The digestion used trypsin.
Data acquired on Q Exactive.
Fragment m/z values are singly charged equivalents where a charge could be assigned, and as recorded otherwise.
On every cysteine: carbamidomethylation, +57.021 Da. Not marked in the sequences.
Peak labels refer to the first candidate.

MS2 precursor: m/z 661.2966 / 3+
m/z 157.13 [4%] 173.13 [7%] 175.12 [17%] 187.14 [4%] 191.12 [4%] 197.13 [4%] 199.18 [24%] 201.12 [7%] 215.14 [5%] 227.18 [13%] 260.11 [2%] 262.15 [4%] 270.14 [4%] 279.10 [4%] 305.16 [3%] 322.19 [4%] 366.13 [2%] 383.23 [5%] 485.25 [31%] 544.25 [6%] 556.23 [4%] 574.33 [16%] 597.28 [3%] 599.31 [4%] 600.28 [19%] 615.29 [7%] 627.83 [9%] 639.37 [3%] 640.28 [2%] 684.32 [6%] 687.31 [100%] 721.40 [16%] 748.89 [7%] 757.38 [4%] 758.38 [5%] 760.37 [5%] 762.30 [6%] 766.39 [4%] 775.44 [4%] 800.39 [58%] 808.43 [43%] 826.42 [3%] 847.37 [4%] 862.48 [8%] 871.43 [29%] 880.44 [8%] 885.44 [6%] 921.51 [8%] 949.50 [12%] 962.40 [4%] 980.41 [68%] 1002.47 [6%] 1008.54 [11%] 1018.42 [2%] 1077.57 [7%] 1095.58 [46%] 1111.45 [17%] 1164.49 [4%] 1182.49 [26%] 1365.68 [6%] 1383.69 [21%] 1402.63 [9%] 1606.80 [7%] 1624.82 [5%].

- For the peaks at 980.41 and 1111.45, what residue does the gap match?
  The match is methionine (M): gap 131.04, residue mass 131.04.

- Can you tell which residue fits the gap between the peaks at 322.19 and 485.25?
  Spacing 163.06 -> tyrosine (Y), residue mass 163.06.

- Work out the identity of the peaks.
  175.12 -> y1; 322.19 -> y2; 485.25 -> y3; 600.28 -> y4; 687.31 -> y5; 800.39 -> y6; 871.43 -> y7; 1002.47 -> y8; 544.25 -> b5; 615.29 -> b6; 980.41 -> b9; 1111.45 -> b10; 556.23 -> b10 2+; 1182.49 -> b11; 305.16 -> y2-NH3; 597.28 -> b6-H2O; 684.32 -> b7-H2O; 847.37 -> b8-H2O; 962.40 -> b9-H2O; 191.12 -> a2; 173.13 -> int IS-CO; 201.12 -> int IS; 279.10 -> int YD; 366.13 -> int SYD

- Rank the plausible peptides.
  AFSHTASYDMAISDYFR (0.99)

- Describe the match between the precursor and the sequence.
  Expected m/z 661.2965; deviation +0.2 ppm.

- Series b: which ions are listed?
  b5, b6, b9, b10 and b11.

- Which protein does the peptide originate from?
  Bifunctional purine biosynthesis protein ATIC (NEMVEDRAFT_v1g170139, A7SFU6), residues 181 to 197.

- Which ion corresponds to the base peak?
  At m/z 687.31: y5, corresponding to the last 5 residues (SDYFR), charge 1+.